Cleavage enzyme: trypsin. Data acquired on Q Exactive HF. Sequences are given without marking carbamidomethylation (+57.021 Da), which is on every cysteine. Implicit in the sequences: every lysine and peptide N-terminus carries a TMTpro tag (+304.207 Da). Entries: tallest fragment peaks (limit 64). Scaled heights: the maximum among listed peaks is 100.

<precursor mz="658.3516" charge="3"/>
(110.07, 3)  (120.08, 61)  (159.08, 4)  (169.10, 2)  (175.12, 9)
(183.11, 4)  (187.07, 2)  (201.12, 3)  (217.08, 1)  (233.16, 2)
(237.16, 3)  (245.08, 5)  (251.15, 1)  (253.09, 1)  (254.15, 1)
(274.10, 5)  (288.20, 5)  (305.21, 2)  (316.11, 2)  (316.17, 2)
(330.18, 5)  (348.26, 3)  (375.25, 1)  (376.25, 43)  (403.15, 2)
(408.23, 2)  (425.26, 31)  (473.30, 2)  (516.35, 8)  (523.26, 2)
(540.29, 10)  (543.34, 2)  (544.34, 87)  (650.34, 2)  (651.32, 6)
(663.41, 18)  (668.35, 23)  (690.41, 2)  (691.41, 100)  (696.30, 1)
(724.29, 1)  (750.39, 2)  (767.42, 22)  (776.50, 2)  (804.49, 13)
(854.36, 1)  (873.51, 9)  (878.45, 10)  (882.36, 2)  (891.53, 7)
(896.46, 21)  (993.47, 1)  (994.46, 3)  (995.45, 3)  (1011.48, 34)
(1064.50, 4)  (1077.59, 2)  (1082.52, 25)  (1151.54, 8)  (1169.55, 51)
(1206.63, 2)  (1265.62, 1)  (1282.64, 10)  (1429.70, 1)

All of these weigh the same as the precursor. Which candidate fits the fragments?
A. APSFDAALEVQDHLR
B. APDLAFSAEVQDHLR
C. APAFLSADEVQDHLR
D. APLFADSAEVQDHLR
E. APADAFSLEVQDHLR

C fits best.

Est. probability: 0.99
Peak labels: 175.12 [y1]; 288.20 [y2]; 425.26 [y3]; 540.29 [y4]; 668.35 [y5]; 767.42 [y6]; 896.46 [y7]; 1011.48 [y8]; 1082.52 [y9]; 1169.55 [y10]; 1282.64 [y11]; 1429.70 [y12]; 376.25 [b1]; 473.30 [b2]; 544.34 [b3]; 691.41 [b4]; 804.49 [b5]; 891.53 [b6]; 1077.59 [b8]; 1206.63 [b9]; 408.23 [y3-NH3]; 523.26 [y4-NH3]; 650.34 [y5-H2O]; 651.32 [y5-NH3]; 750.39 [y6-NH3]; 878.45 [y7-H2O]; 993.47 [y8-H2O]; 994.46 [y8-NH3]; 1151.54 [y10-H2O]; 1265.62 [y11-NH3]; 873.51 [b6-H2O]; 348.26 [a1]; 516.35 [a3]; 663.41 [a4]; 776.50 [a5]; 159.08 [internal SA]; 169.10 [internal PA]; 183.11 [internal LS-H2O]; 187.07 [internal AD]; 201.12 [internal LS]; 217.08 [internal DE-CO]; 245.08 [internal DE]; 251.15 [internal HL]; 253.09 [internal DH]; 274.10 [internal SAD]; 316.11 [internal ADE]; 316.17 [internal PAF]; 403.15 [internal SADE]; 110.07 [Imm-H]; 120.08 [Imm-F]; 305.21 [tag ion]